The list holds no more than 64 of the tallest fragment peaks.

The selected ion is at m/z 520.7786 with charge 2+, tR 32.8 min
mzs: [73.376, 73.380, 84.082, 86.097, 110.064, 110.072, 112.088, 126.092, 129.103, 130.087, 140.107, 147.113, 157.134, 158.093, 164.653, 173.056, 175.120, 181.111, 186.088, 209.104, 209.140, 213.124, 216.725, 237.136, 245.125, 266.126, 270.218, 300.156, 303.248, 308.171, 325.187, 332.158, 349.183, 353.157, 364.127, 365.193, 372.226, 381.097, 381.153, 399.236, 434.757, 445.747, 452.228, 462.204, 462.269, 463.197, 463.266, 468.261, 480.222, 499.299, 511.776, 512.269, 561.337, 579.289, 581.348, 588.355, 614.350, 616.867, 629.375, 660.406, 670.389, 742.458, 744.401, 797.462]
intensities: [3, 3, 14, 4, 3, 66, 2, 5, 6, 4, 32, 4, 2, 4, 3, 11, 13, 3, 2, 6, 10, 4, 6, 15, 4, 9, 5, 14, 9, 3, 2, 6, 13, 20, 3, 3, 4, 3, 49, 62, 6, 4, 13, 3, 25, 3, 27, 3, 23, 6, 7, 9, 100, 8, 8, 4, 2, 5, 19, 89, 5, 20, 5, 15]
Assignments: y1 +R = 175.120 | y3 +SS = 349.183 | y4 +I = 462.269 | y5 +V = 561.337 | y6 +V = 660.406 | y7 +H = 797.462 | y7 2+ = 399.236 | y8 2+ +A = 434.757 | y9 2+ +G = 463.266 | b2 +DG = 173.056 | b4 +AH = 381.153 | b5 +V = 480.222 | b6 +V = 579.289 | y1-NH3 = 158.093 | y2-NH3 = 245.125 | y3-NH3 = 332.158 | a4 = 353.157 | a5 = 452.228 | parent-H2O 2+ = 511.776 | parent-NH3 2+ = 512.269 | int(AH-CO) = 181.111 | int(AH) = 209.104 | int(HV-CO) = 209.140 | int(HV) = 237.136 | int(GAH) = 266.126 | int(AHV) = 308.171 | int(GAHV) = 365.193 | imm(L/I) = 86.097 | imm(H) = 110.072 | imm(R-NH3) = 112.088
Proposed peptide: DGAHVVISSR
Certainty: near certain
Modified residues: none
Molecular formula: C43H73N15O15
Theoretical neutral mass: 1039.5411 Da
Explained intensity: 74%
Protein match: Dehydrogenase/reductase SDR family member 2, mitochondrial (DHRS2, Q13268)
Protein's organism: Homo sapiens
Observed mass: 1039.543 Da

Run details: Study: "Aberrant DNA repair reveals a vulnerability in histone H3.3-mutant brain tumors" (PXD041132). Taxon: Homo sapiens. Proteins were cut into peptides with trypsin. Acquisition details: instrument Q Exactive HF, fragmentation HCD.